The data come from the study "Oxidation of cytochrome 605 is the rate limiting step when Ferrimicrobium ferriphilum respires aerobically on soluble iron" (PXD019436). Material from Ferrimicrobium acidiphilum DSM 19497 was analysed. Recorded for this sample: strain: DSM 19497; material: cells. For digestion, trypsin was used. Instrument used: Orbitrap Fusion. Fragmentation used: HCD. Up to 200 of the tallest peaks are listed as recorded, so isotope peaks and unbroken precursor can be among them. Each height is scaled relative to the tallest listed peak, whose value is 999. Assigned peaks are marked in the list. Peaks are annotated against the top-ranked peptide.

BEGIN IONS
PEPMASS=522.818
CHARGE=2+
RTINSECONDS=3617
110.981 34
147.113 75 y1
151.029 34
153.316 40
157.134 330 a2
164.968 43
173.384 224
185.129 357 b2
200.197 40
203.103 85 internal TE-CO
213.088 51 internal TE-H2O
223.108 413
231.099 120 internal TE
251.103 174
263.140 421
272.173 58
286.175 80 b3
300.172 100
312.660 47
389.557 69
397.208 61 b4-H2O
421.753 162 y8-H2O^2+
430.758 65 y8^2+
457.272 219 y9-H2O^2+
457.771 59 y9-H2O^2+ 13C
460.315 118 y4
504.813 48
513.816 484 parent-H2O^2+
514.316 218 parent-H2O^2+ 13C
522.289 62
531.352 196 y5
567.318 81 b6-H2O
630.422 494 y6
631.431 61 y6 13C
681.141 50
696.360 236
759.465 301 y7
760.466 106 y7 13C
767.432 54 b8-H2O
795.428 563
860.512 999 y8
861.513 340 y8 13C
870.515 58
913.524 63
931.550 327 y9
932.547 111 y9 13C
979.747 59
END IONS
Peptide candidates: {"LATEVASLLK": "99%"}
Mods: none
Molecular formula: C47H85N11O15
Matched intensity: 66%
Protein: Large ribosomal subunit protein uL13 (rplM, A0A0D8FX70)
Order not shown by the fragments: S7-L9